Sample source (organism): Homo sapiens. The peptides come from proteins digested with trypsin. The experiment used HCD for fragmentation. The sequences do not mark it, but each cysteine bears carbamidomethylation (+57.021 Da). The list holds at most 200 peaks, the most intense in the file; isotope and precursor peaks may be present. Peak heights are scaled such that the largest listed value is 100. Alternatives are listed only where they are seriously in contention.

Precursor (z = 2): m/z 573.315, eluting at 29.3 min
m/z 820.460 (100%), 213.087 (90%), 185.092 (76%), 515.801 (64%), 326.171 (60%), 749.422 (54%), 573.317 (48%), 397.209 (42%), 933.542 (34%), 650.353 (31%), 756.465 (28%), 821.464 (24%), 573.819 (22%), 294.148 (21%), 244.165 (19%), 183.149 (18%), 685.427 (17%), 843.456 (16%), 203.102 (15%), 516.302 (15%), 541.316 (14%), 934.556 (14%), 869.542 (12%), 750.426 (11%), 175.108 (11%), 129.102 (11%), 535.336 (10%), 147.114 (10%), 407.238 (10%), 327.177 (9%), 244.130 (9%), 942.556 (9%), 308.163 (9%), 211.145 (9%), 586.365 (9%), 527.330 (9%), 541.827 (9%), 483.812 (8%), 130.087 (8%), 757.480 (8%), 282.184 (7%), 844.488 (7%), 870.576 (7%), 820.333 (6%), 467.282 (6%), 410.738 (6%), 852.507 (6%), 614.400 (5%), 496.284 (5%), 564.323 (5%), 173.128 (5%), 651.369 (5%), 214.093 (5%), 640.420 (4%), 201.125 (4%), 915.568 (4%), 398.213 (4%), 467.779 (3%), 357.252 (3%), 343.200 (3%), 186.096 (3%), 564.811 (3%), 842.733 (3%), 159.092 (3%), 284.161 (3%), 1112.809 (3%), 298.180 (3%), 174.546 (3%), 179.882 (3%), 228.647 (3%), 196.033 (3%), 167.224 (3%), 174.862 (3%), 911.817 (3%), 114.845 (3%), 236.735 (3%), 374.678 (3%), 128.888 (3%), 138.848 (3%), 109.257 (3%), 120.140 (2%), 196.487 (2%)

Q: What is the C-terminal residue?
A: Lysine, symbol K.

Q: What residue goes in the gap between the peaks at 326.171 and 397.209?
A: Delta = 71.038; match: alanine (A) (residue mass 71.037).

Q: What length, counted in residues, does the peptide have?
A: Its length is 10 residues.

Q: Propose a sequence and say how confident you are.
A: DPLAVDKIM[+15.9949]K
Probability: 99%
Close rivals: n/a

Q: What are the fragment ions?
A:
820.460 y7
213.087 b2
185.092 a2
515.801 y9 2+
326.171 b3
749.422 y6
573.317 p 2+
397.209 b4
933.542 y8
650.353 y5
756.465 y7-CH4SO
821.464 y7 isotope
573.819 p 2+ isotope
294.148 y2
183.149 int PL-CO
685.427 y6-CH4SO
516.302 y9 2+ isotope
541.316 p-CH4SO 2+
869.542 y8-CH4SO
750.426 y6 isotope
129.102 y1-H2O
147.114 y1
407.238 y3
327.177 b3 isotope
244.130 int DK
308.163 b3-H2O
211.145 int PL
130.087 y1-NH3
282.184 int PLA
467.282 y8 2+
410.738 y7 2+
496.284 b5
398.213 b4 isotope
343.200 int VDK
186.096 a2 isotope
564.811 p-NH3 2+
298.180 a3

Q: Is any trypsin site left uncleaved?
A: The missed-cleavage count is 1, with no cut after K7.